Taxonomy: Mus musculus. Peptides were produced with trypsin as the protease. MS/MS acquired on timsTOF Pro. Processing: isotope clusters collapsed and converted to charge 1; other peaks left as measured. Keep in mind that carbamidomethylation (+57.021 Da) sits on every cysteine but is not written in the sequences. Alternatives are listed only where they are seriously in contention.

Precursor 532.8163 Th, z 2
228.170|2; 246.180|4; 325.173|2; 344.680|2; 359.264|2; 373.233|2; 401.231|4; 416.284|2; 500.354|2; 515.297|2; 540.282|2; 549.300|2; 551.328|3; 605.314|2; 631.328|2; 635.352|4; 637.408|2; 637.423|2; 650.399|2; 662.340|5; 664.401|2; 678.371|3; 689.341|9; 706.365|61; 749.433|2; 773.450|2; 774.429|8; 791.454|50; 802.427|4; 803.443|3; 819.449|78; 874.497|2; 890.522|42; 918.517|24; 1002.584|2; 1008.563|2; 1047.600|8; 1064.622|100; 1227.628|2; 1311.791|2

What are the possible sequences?
RPFFTGLVK
Estimated probability: 99%

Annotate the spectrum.
228.17 -> y2-H2O; 246.18 -> y2; 325.17 -> b5 2+; 344.68 -> b6-H2O 2+; 359.26 -> y3; 373.23 -> a3; 401.23 -> b3; 416.28 -> y4; 631.33 -> b5-H2O; 664.40 -> y6; 678.37 -> a6; 689.34 -> b6-NH3; 706.37 -> b6; 791.45 -> a7; 802.43 -> b7-NH3; 819.45 -> b7; 890.52 -> a8; 918.52 -> b8; 1064.62 -> prec

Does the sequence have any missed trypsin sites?
Zero.